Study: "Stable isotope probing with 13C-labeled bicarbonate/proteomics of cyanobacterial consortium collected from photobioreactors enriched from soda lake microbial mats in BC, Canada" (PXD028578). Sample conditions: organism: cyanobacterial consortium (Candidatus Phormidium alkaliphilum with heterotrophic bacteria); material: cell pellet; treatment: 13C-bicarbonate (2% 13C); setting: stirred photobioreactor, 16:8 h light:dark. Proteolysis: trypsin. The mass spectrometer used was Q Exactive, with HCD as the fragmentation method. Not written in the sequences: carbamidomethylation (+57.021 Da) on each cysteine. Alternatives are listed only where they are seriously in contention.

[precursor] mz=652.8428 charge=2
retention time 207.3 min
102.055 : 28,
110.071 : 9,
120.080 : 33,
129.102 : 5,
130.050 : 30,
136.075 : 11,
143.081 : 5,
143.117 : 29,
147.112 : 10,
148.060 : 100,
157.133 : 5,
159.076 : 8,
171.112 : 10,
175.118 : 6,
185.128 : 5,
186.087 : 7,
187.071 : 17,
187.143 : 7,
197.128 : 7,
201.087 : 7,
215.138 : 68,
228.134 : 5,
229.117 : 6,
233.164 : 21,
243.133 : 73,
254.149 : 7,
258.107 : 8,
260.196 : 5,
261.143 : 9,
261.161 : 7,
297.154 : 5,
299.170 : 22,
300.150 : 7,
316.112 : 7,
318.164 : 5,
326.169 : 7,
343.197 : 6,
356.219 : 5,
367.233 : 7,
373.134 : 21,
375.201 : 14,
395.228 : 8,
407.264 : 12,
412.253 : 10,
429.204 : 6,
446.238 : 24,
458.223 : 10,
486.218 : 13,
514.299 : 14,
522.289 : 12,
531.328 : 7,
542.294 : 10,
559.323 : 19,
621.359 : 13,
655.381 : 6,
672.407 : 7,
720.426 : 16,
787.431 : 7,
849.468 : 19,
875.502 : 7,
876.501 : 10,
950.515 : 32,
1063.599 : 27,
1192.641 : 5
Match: FLNALIDAEGIE
P(correct): 0.99
Competing matches: n/a
PTMs: none
Calculated mass: 1303.6660 Da
Mass error: +3.9 ppm
Cleavages seen: 9 of 11
Peptide ends: one end was not made by the enzyme
Labelled peaks: 102.055 (Imm-E); 120.080 (Imm-F); 130.050 (y1-H2O); 148.060 (y1); 233.164 (a2); 243.133 (y2-H2O); 258.107 (internal AEG); 261.143 (y2); 261.161 (b2); 299.170 (internal LNA); 316.112 (internal DAE); 318.164 (y3); 373.134 (internal DAEG); 375.201 (b3); 412.253 (internal LNAL); 446.238 (b4); 531.328 (a5); 542.294 (b5-NH3); 559.323 (b5); 655.381 (b6-NH3); 672.407 (b6); 787.431 (b7)